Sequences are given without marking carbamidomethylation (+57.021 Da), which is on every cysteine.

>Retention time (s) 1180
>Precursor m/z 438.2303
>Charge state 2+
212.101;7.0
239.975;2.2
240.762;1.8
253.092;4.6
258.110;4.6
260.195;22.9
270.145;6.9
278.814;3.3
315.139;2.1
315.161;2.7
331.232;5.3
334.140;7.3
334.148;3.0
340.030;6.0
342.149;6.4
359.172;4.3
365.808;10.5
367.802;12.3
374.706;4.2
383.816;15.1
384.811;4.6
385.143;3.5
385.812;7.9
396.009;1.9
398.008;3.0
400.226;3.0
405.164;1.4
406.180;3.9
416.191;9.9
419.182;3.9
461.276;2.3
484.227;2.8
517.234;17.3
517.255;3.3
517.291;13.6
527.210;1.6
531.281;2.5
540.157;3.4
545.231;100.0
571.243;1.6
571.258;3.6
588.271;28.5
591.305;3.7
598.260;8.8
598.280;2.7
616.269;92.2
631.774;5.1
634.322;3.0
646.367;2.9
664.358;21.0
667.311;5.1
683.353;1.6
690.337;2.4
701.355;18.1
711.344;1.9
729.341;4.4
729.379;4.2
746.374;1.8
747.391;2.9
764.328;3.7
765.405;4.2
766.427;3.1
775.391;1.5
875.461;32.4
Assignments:
mz,ion
212.101,b2
260.195,y2
331.232,y3
334.140,FGE internal
342.149,b3-NH3
359.172,b3
416.191,b4
517.234,a5
517.291,y5
527.210,b5-H2O
545.231,b5
588.271,a6
598.260,b6-H2O
616.269,b6
664.358,y6
701.355,a7
711.344,b7-H2O
729.341,b7
729.379,y7-H2O
747.391,y7
First choice: QT(-18.01)FGEAIK (0.80)

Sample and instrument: The sample was taken from Bos taurus. Recorded for this sample: strain: Holstein (donor dams); material: pooled embryos; setting: developed in vivo; time: blastocyst. Digestion enzyme: trypsin. Data acquired on timsTOF Pro.